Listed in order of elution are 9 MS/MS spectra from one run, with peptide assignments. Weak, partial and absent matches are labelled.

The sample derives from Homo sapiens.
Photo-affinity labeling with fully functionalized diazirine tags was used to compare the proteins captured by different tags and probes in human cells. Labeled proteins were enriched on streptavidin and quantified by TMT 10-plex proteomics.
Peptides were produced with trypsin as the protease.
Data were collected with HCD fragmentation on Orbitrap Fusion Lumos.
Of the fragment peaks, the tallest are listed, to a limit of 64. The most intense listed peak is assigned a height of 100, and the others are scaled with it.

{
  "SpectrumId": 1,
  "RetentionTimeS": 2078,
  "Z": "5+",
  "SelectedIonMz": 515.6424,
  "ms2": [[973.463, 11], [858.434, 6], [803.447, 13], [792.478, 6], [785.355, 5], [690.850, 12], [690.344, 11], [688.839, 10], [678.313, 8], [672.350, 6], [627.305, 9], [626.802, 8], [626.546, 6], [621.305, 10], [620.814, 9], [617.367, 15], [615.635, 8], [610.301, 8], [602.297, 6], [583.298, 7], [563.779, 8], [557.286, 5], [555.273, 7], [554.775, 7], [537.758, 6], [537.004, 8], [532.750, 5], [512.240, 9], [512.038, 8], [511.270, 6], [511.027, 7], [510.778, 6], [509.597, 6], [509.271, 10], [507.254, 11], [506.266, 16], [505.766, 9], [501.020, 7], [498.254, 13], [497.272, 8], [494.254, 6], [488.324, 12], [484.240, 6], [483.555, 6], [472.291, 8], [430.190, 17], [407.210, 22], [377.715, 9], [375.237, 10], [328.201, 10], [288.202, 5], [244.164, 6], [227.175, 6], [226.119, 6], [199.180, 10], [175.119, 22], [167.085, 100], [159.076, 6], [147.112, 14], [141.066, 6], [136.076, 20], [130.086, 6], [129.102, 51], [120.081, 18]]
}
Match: ADKDYHFKVDNDENEHQ(+0.98)LSLR
Assignment confidence: 98%
Share of listed intensity explained: 29%
Bond coverage: 11 of 20
Measured neutral mass: 2573.176 Da
Residues whose order the peaks leave open: A1-D4, Y5-H6, F7-K8, V9-D10, N11-D12, E13-E15
Interpreted peaks:
m/z 120.081: imm(F)
m/z 136.076: imm(Y)
m/z 159.076: a2
m/z 175.119: y1
m/z 288.202: y2
m/z 375.237: y3
m/z 377.715: y6++
m/z 430.190: b4
m/z 483.555: b12+++
m/z 488.324: y4
m/z 512.038: prec-H2O^5
m/z 512.240: prec-NH3^5
m/z 554.775: y9-H2O++
m/z 555.273: y9-NH3++
m/z 563.779: y9++
m/z 610.301: b10++
m/z 615.635: y15+++
m/z 617.367: y5
m/z 678.313: y11++
m/z 785.355: y13++

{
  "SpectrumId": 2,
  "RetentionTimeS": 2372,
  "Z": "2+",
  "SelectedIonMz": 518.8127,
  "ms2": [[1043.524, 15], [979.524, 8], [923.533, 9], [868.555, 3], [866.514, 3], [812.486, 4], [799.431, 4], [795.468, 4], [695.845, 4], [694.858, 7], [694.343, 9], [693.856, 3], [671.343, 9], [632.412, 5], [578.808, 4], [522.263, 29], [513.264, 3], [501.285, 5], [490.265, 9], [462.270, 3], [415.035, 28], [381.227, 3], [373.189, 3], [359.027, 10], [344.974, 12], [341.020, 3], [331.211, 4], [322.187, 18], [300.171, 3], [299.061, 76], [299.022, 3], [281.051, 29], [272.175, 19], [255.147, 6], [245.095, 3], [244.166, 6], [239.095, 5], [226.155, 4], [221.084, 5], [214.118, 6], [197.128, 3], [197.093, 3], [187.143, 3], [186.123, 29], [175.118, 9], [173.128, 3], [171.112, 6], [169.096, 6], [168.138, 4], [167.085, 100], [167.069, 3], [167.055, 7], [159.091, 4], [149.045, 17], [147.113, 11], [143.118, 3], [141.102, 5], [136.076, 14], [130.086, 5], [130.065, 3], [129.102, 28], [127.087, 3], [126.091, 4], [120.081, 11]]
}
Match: IGAYFLKPK
Assignment confidence: 90%
Share of listed intensity explained: 17%
Bond coverage: 6 of 8
Measured neutral mass: 1035.611 Da
Cleavage: one end was not made by the enzyme
Residues whose order the peaks leave open: F5-K7
Interpreted peaks:
m/z 120.081: imm(F)
m/z 129.102: y1-H2O
m/z 130.086: y1-NH3
m/z 136.076: imm(Y)
m/z 143.118: a2
m/z 147.113: y1
m/z 171.112: b2
m/z 226.155: y2-H2O
m/z 244.166: y2
m/z 462.270: y8++
m/z 632.412: y5
m/z 795.468: y6
m/z 866.514: y7
m/z 923.533: y8

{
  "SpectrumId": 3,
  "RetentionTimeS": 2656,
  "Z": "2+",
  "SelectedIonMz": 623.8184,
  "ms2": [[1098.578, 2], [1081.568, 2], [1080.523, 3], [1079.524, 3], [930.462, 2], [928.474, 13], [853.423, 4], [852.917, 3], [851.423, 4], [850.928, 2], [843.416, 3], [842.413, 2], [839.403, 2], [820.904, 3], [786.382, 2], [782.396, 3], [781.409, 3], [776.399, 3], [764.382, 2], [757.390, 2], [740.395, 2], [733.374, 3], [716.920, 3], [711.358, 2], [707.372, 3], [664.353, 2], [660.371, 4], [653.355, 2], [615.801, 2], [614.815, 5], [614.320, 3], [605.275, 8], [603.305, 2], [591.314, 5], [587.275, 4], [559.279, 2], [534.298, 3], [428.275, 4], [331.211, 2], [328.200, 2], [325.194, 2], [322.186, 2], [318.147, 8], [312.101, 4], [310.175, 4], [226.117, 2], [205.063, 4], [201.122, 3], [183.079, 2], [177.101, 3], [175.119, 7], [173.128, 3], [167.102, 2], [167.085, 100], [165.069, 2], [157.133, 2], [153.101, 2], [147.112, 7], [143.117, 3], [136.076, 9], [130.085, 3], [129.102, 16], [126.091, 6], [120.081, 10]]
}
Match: M(+15.99)GIFQETLYK isolated at M+1
Assignment confidence: 90%
Share of listed intensity explained: 25%
Bond coverage: 6 of 9
Measured neutral mass: 1245.622 Da (M+1 peak)
Residues whose order the peaks leave open: Q5-L8
Interpreted peaks:
m/z 120.081: imm(F)
m/z 129.102: y1-H2O
m/z 130.085: y1-NH3
m/z 136.076: imm(Y)
m/z 147.112: y1
m/z 205.063: b2
m/z 310.175: y2
m/z 318.147: b3
m/z 591.314: prec-CH4SO++
m/z 764.382: y6-NH3
m/z 781.409: y6
m/z 928.474: y7
m/z 1098.578: y9

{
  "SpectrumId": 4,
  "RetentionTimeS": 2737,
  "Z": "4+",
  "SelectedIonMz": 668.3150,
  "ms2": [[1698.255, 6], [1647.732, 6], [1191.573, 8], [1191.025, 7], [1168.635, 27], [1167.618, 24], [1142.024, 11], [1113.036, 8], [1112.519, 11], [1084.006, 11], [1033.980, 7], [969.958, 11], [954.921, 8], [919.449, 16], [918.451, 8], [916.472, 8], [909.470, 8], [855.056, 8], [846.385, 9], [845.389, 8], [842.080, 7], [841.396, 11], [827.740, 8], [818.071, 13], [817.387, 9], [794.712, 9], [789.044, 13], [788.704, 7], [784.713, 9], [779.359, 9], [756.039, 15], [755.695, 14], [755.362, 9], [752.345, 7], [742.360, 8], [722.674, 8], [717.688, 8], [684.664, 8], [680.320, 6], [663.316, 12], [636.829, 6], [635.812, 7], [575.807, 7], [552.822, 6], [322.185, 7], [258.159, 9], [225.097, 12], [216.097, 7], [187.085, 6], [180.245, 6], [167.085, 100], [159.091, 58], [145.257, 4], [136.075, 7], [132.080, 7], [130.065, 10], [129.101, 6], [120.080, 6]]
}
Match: not identified
Measured neutral mass: 2669.231 Da

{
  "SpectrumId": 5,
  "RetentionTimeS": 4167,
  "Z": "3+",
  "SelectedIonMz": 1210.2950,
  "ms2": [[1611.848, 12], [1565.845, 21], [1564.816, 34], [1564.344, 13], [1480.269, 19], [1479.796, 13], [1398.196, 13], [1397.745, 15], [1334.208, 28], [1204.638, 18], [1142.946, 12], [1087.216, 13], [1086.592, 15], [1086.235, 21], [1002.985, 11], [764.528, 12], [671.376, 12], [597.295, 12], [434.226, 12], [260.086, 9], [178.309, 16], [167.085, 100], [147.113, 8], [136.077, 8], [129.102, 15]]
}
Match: SDGIKGLYQGFNVSVQGIIIYRAAYFGIYDTAK isolated at M+1
Assignment confidence: 15%
Lower-ranked matches: SDGIKGLYQGFNVSVQ(+0.98)GIIIYRAAYFGIYDTAK (prob. 15%); SDGIKGLYQGFN(+0.98)VSVQGIIIYRAAYFGIYDTAK (prob. 15%); other (prob. 55%)
Measured neutral mass: 3627.863 Da (M+1 peak)
Interpreted peaks (first sequence):
m/z 129.102: y1-H2O
m/z 136.077: imm(Y)
m/z 147.113: y1
m/z 260.086: b3
m/z 434.226: y4
m/z 597.295: y5
m/z 671.376: b7
m/z 1397.745: y25++
m/z 1564.344: y28++

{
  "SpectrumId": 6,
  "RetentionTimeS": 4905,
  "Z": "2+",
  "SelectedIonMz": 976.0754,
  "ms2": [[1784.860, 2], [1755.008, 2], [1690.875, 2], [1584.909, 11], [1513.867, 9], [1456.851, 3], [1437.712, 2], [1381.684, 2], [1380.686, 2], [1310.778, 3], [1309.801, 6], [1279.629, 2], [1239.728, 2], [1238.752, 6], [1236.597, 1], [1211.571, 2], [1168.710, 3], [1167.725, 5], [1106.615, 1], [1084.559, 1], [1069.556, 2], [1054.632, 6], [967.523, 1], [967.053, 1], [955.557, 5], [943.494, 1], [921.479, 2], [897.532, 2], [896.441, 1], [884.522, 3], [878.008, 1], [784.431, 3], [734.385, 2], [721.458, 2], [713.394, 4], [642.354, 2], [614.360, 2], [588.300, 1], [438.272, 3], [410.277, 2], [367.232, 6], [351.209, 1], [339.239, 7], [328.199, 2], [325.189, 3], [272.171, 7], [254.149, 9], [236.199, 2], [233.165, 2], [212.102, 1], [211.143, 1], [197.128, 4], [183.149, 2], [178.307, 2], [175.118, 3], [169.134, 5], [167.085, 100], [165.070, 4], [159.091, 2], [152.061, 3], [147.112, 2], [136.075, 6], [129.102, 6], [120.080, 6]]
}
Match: PVGIAGFAAIVAYGLYKLK
Assignment confidence: 99%
Share of listed intensity explained: 41%
Bond coverage: 13 of 18
Measured neutral mass: 1950.136 Da
Cleavage: one end was not made by the enzyme
Residues whose order the peaks leave open: P1-V2, G14-L18
Interpreted peaks:
m/z 120.080: imm(F)
m/z 129.102: y1-H2O
m/z 136.075: imm(Y)
m/z 147.112: y1
m/z 169.134: a2
m/z 197.128: b2
m/z 254.149: b3
m/z 339.239: a4
m/z 367.232: b4
m/z 410.277: a5
m/z 438.272: b5
m/z 614.360: a7
m/z 642.354: b7
m/z 713.394: b8
m/z 721.458: y6
m/z 784.431: b9
m/z 878.008: y17++
m/z 884.522: y7
m/z 955.557: y8
m/z 967.053: prec-H2O++
m/z 1054.632: y9
m/z 1167.725: y10
m/z 1238.752: y11
m/z 1456.851: y13
m/z 1513.867: y14
m/z 1584.909: y15
m/z 1755.008: y17

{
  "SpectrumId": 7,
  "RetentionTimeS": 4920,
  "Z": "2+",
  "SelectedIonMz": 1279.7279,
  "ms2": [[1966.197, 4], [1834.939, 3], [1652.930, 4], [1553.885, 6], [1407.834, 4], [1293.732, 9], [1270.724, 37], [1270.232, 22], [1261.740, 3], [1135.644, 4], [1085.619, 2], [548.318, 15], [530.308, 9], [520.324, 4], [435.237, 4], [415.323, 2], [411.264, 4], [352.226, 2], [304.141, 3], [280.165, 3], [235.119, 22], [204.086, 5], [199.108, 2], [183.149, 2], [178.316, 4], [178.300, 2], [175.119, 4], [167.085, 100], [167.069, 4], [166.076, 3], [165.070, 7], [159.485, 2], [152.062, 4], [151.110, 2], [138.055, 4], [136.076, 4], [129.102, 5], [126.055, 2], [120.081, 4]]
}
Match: HPSLIPLFVFIGTGATGATLYLLR isolated at M+1
Assignment confidence: 90%
Share of listed intensity explained: 46%
Bond coverage: 8 of 23
Measured neutral mass: 2557.441 Da (M+1 peak)
Residues whose order the peaks leave open: H1-P2, S3-L4, P6-F8, F10-I11, G12-T13, G14-L23
Interpreted peaks:
m/z 120.081: imm(F)
m/z 136.076: imm(Y)
m/z 175.119: y1
m/z 235.119: b2
m/z 304.141: b3-H2O
m/z 435.237: b4
m/z 520.324: a5
m/z 530.308: b5-H2O
m/z 548.318: b5
m/z 1135.644: y11
m/z 1270.232: prec-H2O++
m/z 1270.724: prec-NH3++
m/z 1293.732: y13
m/z 1553.885: y15
m/z 1652.930: y16

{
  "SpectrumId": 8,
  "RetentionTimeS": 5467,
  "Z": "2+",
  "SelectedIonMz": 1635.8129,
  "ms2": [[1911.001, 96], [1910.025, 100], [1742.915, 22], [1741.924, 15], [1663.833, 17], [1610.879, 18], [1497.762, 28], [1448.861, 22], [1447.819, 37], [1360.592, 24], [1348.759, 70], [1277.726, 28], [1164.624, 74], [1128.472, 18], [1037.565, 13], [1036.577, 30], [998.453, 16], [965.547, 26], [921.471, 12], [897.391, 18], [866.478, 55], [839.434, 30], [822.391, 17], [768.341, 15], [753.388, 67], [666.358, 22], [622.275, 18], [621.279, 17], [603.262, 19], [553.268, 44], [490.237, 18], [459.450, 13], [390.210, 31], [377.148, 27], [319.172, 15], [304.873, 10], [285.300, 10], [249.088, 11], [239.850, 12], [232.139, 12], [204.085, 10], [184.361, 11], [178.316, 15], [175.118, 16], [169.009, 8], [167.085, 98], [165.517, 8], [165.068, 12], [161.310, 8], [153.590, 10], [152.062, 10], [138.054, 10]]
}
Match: M(+15.99)TQIMFETFNVPAMYVAIQAVLSLYASGR isolated at M+3
Assignment confidence: 40%
Lower-ranked matches: M(+15.99)TQIMFETFN(+0.98)VPAMYVAIQAVLSLYASGR isolated at M+2 (prob. 10%); other (prob. 50%)
The 1 Da shift has two readings: isotope or deamidation.
Measured neutral mass: 3269.611 Da (M+3 peak)
Interpreted peaks (first sequence):
m/z 175.118: y1
m/z 232.139: y2
m/z 249.088: b2
m/z 319.172: y3
m/z 377.148: b3
m/z 390.210: y4
m/z 490.237: b4
m/z 553.268: y5
m/z 603.262: b5-H2O
m/z 621.279: b5
m/z 666.358: y6
m/z 753.388: y7
m/z 768.341: b6
m/z 866.478: y8
m/z 897.391: b7
m/z 965.547: y9
m/z 1036.577: y10
m/z 1128.472: b9-NH3
m/z 1164.624: y11
m/z 1277.726: y12
m/z 1348.759: y13
m/z 1447.819: y14
m/z 1610.879: y15
m/z 1741.924: y16
m/z 1742.915: y16 isotope
m/z 1910.025: y18

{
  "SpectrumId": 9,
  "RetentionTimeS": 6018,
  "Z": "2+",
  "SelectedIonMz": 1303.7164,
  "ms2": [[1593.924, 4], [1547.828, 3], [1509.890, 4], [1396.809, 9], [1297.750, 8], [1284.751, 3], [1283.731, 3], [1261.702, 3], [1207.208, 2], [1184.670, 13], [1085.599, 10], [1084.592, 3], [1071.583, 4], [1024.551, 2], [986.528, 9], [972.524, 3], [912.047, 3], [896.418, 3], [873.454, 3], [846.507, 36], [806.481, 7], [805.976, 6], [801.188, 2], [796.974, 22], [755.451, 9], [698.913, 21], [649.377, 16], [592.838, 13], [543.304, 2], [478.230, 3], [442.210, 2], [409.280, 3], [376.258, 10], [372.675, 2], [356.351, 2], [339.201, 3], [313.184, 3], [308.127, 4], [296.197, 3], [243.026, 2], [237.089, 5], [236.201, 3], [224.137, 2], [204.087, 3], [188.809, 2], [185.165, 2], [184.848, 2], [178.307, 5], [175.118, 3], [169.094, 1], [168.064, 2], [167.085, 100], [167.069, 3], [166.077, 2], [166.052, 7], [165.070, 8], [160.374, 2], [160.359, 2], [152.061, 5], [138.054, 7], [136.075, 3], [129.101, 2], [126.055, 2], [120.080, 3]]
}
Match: IPQLYQSGVVVLVLTVLSSMGLAAM(+15.99) isolated at M+1
Assignment confidence: 95%
Share of listed intensity explained: 19%
Bond coverage: 12 of 24
Measured neutral mass: 2605.418 Da (M+1 peak)
Residues whose order the peaks leave open: I1-Q3, L4-V9, T15-V16, L17-M20, G21-L22
Interpreted peaks:
m/z 136.075: imm(Y)
m/z 166.052: y1
m/z 237.089: y2
m/z 308.127: y3
m/z 339.201: b3
m/z 478.230: y5
m/z 896.418: y9
m/z 986.528: b9
m/z 1085.599: b10
m/z 1184.670: b11
m/z 1297.750: b12
m/z 1396.809: b13
m/z 1509.890: b14
m/z 1593.924: b15-NH3